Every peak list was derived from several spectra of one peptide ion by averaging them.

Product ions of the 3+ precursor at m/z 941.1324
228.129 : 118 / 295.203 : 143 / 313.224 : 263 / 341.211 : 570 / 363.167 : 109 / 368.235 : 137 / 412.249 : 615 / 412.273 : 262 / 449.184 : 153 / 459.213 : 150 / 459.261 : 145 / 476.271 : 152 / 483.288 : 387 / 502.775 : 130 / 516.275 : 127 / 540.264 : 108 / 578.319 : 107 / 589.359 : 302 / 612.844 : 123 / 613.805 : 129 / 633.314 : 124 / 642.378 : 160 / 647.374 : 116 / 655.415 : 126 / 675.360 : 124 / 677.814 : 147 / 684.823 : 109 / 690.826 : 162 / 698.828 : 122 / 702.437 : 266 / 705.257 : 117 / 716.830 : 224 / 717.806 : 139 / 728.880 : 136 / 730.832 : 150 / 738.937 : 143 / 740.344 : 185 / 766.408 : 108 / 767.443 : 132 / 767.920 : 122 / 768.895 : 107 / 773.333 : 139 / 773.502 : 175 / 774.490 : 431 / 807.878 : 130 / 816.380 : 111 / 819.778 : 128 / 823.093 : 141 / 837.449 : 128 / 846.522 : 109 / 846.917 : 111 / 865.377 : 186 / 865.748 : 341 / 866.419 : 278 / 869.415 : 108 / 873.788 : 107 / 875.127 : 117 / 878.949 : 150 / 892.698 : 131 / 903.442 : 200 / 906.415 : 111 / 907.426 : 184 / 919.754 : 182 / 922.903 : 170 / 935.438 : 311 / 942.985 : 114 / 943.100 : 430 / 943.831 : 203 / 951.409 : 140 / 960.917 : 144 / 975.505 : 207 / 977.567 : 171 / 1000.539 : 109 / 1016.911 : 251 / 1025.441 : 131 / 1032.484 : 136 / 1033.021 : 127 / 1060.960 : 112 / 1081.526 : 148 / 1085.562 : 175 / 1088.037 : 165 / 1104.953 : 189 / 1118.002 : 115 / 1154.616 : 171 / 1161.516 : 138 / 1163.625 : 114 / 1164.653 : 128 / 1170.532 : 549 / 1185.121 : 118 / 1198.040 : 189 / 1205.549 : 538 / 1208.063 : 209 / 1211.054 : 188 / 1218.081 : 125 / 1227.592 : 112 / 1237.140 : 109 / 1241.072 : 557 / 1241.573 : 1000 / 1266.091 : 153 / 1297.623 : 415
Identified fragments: y4 476.271 | y5 +L 589.359 | y6 +L 702.437 | y7 +A 773.502 | y9 +GF 977.567 | y11 +AD 1163.625 | y19²⁺ 1032.484 | y22²⁺ +AC[Carbamidomethyl]D 1205.549 | y23²⁺ +A 1241.072 | y24²⁺ +L 1297.623 | b2 +NL 228.129 | b3 +L 341.211 | b4 +A 412.249 | b5 +A 483.288 | b13²⁺ 690.826 | b16²⁺ +YDA 865.377 | b17²⁺ +D 922.903 | b18²⁺ +G 951.409 | y4-NH3 459.261 | y14-H2O²⁺ 768.895 | y15-H2O²⁺ 837.449 | y20-NH3²⁺ 1081.526 | y21-NH3²⁺ 1161.516 | b7-H2O 740.344 | b23-H2O²⁺ 1208.063 | a3 313.224 | precursor-NH3³⁺ 935.438 | y23²⁺ M+1 1241.573
Potential peptides: {"NLLAAC[Carbamidomethyl]DDGSLHIYDADGFALLSTLR": "almost certain"}
PTMs: carbamidomethylation on C6
Monoisotopic mass: 2820.3752 Da
Matched intensity: 40%
Residues the ladder does not order: N1-L2, C6-D7, D8-I13, Y14-D15, S23-R26

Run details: The specimen is from Zea mays. Fragmented using CID.